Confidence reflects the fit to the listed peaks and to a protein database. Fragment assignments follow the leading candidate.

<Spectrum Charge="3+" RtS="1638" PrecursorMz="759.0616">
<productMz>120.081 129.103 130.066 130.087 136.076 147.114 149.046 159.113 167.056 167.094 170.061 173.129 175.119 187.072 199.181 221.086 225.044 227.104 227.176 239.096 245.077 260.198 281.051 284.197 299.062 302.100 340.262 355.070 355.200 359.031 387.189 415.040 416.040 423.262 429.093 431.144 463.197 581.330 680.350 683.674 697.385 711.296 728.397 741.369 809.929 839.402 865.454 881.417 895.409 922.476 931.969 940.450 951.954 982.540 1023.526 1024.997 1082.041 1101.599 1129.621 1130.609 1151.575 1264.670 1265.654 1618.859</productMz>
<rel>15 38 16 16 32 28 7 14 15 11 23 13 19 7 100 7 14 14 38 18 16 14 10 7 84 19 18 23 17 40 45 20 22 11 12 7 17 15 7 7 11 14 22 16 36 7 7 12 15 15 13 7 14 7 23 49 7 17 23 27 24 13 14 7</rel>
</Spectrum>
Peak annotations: y1 at 147.114; y2 at 260.198; y3 at 423.262; y5 at 581.330; y6 at 728.397; y7 at 922.476; y8 at 1023.526; y9 at 1151.575; y10 at 1264.670; y13 at 1618.859; y13^2 at 809.929; y15^2 at 931.969; y17^2 at 1024.997; y17^3 at 683.674; b2 at 227.176; b3 at 284.197; y1-H2O at 129.103; y1-NH3 at 130.087; y14-H2O^2 at 865.454; b14-NH3^2 at 839.402; a2 at 199.181; internal-GED at 302.100; internal-PEK at 355.200; internal-GEDE at 431.144; internal-PEKLQT at 697.385; imm. F at 120.081; imm. Y at 136.076
Peptide matches:
* LLGEDEPEKLQTH[+57.0215]FSAYIK, 90%
Calculated monoisotopic mass: 2274.1532 Da; Precursor error: +4.3 ppm; Bonds covered: 13 of 18; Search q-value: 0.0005; Order taken from the database: D5-E6, P7-K9, S15-A16

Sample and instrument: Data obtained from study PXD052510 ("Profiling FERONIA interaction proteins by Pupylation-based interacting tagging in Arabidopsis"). Derived from Arabidopsis thaliana. Experimental condition: strain: Col-0; extract: anti-FLAG immunoprecipitation of pupylated proteins. The digesting enzyme was trypsin. For these measurements the instrument was Orbitrap Fusion Lumos and fragmentation was done by HCD.